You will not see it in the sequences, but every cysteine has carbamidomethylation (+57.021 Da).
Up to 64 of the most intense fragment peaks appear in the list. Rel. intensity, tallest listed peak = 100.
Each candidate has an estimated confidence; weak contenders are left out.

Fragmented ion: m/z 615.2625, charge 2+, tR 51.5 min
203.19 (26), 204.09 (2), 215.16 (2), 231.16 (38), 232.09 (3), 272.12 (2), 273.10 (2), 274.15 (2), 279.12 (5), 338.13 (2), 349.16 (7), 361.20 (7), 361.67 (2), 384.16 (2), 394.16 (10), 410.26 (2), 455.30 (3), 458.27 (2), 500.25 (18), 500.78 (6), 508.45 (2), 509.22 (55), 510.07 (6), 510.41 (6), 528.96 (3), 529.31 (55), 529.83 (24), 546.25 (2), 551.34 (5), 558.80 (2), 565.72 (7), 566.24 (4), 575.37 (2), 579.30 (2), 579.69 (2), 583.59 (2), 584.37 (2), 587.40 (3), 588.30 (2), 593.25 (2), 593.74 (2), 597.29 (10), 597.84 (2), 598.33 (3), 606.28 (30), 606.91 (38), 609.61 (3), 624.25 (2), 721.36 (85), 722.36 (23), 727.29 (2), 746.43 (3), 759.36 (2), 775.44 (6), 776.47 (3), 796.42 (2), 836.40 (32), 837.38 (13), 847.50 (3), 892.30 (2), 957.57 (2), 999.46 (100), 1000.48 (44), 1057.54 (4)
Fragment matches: y2 +YR (338.13) | y5 +DGN (624.25) | y6 +P (721.36) | y6 2+ (361.20) | y7 +D (836.40) | y8 +Y (999.46) | y8 2+ (500.25) | y9 2+ +M (565.72) | b2 +VM (231.16) | b3 +Y (394.16) | b8 (892.30) | a2 (203.19) | b4 or y4 (509.22) | y6 iso1 (722.36) | y7 iso1 (837.38) | y8 iso1 (1000.48)
Best match: VMYDPDGNYR
Probability: 0.99
Modified residues: none
Chemical formula: C53H76N14O18S
Monoisotopic mass: 1228.5183 Da
From protein: CSC1/OSCA1-like cytosolic domain-containing protein (AB1Y20_003028, A0AB34JCF5)
Neutral mass: 1228.510 Da

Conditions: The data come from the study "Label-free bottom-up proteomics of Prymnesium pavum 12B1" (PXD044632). The biological material was derived from Prymnesium parvum. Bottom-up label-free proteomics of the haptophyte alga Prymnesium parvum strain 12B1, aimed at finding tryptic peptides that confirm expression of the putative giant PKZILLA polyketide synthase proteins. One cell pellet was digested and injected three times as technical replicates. Sample conditions: strain: 12B1; material: lyophilized cell pellet; extract: tryptic peptides (urea/SDS lysate). enzyme=trypsin. The mass spectrometer used was Orbitrap Fusion, with CID as the fragmentation method. Fragments were measured at unit resolution, so match them within 0.5 m/z.